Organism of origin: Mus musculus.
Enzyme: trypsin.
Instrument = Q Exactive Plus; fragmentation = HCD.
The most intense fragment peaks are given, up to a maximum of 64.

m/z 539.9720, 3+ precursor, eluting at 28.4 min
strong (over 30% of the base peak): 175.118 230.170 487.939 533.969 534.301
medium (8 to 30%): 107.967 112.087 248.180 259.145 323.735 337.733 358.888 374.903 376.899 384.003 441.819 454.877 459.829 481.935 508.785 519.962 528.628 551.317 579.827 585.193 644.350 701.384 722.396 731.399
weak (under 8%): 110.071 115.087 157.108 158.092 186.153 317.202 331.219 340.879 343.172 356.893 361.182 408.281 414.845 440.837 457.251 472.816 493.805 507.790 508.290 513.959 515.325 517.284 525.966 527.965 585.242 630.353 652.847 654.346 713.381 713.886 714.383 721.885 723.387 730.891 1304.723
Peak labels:
y1 +R 175.118
y2 +R 331.219
y4 +GE 517.284
y4++ 259.145
b1 +(+229.16)-S 317.202
b2++ +K(+229.16) 337.733
b6++ 493.805
b7++ +D 551.317
b8++ +G 579.827
b9++ +E 644.350
b10++ +R 722.396
y1-H2O 157.108
y1-NH3 158.092
b10-NH3++ 713.886
prec-H2O+++ 533.969
prec-NH3+++ 534.301
internal GER 343.172
immonium R-NH3 112.087
tag ion 230.170
b10-NH3++ M+1 714.383
Best match: (+229.16)-SK(+229.16)PAGSDGERR
P(correct): 99%
Alternative assignments: none found
Modified residues: a TMT 6/10/11-plex tag on the N-terminus and a TMT 6/10/11-plex tag on K2; Chemical formula: C61[13C]8H118N20[15N]2O22; Monoisotopic mass: 1616.9000 Da; Measured neutral mass: 1616.894 Da; Order not fixed by the main ion series: P3-S6